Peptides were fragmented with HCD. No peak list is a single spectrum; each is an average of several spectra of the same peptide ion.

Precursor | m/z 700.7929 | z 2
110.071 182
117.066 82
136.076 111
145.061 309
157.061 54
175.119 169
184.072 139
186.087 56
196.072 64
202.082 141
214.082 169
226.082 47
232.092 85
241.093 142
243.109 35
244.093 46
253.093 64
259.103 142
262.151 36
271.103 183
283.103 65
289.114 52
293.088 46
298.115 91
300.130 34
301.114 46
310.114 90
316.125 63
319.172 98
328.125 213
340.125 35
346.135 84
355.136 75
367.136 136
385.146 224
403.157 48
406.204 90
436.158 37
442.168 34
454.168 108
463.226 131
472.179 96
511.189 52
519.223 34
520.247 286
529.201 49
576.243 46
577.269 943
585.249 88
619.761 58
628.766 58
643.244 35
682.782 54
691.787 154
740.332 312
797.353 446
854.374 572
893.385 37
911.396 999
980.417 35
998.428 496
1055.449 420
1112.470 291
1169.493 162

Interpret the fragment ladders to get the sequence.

Precursor m/z = 700.7929, charge = 2+, neutral mass = 1399.571 Da.

Beginning at water plus a proton (19.018), read the y ions from the C-terminus:
y1 175.119: +156.101 = R
y2 262.151: +87.032 = S
y3 319.172: +57.021 = G
y4 406.204: +87.032 = S
y5 463.226: +57.022 = G
y6 520.247: +57.021 = G
y7 577.269: +57.022 = G
y8 740.332: +163.063 = Y
y9 797.353: +57.021 = G
y10 854.374: +57.021 = G
y11 911.396: +57.022 = G
y12 998.428: +87.032 = S
y13 1055.449: +57.021 = G
y14 1112.470: +57.021 = G
y15 1169.493: +57.023 = G
What is left from the last y ion to MH+: 231.09 = a gap, perhaps C + K, or C + Q

b series (read from the N-terminus; start 1.007, a proton):
b2 145.061: +144.054 = a gap, perhaps G + S
b3 232.092: +87.031 = S
b4 289.114: +57.022 = G
b5 346.135: +57.021 = G
b6 403.157: +57.022 = G

Together the steps give <144.054>SGGGSGGGYGGGSGSR, with each open stretch written as its mass.

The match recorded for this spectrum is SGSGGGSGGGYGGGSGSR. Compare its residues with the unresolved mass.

144.054 Da is SG, whose residues add up to 144.053.
Total: 1399.571 Da calculated, 1399.571 Da from the precursor.

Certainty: high, 99%
Fragment annotation: y11 = 911.40, y7 = 577.27, y10 = 854.37, y12 = 998.43, y9 = 797.35, y13 = 1055.45, y8 = 740.33, b2 = 145.06, y14 = 1112.47, y6 = 520.25, b6-H2O = 385.15, b5-H2O = 328.13, b4-H2O = 271.10, y1 = 175.12, b3-H2O = 214.08, y15 = 1169.49, parent-H2O(2+) = 691.79, GSGG internal = 259.10, GSG internal = 202.08, GSG-H2O internal = 184.07, y5 = 463.23, imm. Y = 136.08, y3 = 319.17, b7-H2O = 472.18, y4 = 406.20, y15(2+) = 585.25, b3 = 232.09, b5 = 346.14, a2 = 117.07, y16(2+) = 628.77, y16-H2O(2+) = 619.76, b4 = 289.11, b8-H2O = 529.20, b6 = 403.16, y15-H2O(2+) = 576.24, y11-H2O = 893.39, y2 = 262.15, b10-H2O = 643.24, y12-H2O = 980.42, y13-H2O(2+) = 519.22